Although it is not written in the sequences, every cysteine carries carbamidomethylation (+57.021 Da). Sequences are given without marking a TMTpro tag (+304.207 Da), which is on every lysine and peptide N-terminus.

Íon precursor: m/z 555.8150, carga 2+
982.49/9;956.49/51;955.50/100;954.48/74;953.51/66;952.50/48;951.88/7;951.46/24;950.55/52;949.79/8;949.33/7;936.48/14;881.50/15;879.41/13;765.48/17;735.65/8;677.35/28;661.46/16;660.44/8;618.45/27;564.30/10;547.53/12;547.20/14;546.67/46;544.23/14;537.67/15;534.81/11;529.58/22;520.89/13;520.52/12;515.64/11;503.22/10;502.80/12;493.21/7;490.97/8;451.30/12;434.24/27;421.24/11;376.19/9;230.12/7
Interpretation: ELAFGGGR - 99%
Modified residues: only the fixed ones
Chemical formula: C43[13C]7H80N12[15N]2O14
Theoretical neutral mass: 1109.6154 Da
Error: +0.0 ppm
Intensity explained: 22%
Backbone bonds with an ion: 6 of 7
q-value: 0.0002
Protein: Phytoene desaturase (KY5_7047c, A0A291QKT9)
Taxon: Streptomyces formicae
Measured neutral mass: 1109.615 Da
Stretches of unproven order: none
Peak identities:
982.49/9 <?>;956.49/51 <?>;955.50/100 <?>;954.48/74 <?>;953.51/66 <?>;952.50/48 <?>;951.88/7 <?>;951.46/24 <?>;950.55/52 <?>;949.79/8 <?>;949.33/7 <?>;936.48/14 <b7>;881.50/15 <?>;879.41/13 <b6>;765.48/17 <b4>;735.65/8 <?>;677.35/28 <y7>;661.46/16 <?>;660.44/8 <y7-NH3>;618.45/27 <b3>;564.30/10 <y6>;547.53/12 <?>;547.20/14 <?>;546.67/46 <precursor-H2O++>;544.23/14 <?>;537.67/15 <?>;534.81/11 <?>;529.58/22 <?>;520.89/13 <?>;520.52/12 <?>;515.64/11 <?>;503.22/10 <?>;502.80/12 <?>;493.21/7 <y5>;490.97/8 <?>;451.30/12 <?>;434.24/27 <b1>;421.24/11 <?>;376.19/9 <?>;230.12/7 <?>

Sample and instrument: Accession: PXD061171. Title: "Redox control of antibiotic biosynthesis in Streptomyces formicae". Origin (species): Streptomyces formicae. The sample: material: whole-cell biomass; medium: SFM agar; time: 5 days growth. Enzyme: trypsin. Instrument: Orbitrap Eclipse; fragmentation: CID. Fragment m/z values are accurate only to about 0.5.